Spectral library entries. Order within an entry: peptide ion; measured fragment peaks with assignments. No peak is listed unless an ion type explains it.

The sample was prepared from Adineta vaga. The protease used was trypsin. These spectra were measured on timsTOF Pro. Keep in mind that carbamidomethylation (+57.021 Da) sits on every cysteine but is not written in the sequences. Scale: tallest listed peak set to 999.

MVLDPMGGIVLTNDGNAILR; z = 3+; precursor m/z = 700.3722
203.120 | 58 a2
231.118 | 62 b2
286.122 | 42 int. PMG
288.203 | 61 y2
343.144 | 115 int. PMGG
401.289 | 68 y3
456.227 | 201 int. PMGGI
472.324 | 99 y4
586.365 | 98 y5
643.390 | 677 y6
687.328 | 122 b6
744.341 | 61 b7
758.415 | 552 y7
801.363 | 759 b8
872.459 | 949 y8
886.453 | 87 a9
914.446 | 543 b9
973.506 | 999 y9
1013.513 | 327 b10
1068.575 | 272 y10-H2O
1086.588 | 442 y10
1167.638 | 115 y11-H2O
1185.659 | 189 y11
1394.771 | 50 y14-H2O
1412.797 | 37 y14
1622.865 | 174 y16-H2O
1640.882 | 85 y16
1737.893 | 39 y17-H2O
ID confidence: almost certain, 99%